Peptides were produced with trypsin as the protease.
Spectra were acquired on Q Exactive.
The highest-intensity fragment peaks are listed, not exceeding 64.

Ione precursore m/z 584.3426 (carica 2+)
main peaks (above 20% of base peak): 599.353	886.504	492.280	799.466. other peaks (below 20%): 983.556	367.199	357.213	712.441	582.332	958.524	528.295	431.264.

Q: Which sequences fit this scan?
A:
- LAPSSIPAINGK 99%

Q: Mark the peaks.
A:
599.353: y6
886.504: y9
492.280: y10^2
799.466: y8
983.556: y10
712.441: y7
582.332: y6-NH3
431.264: y4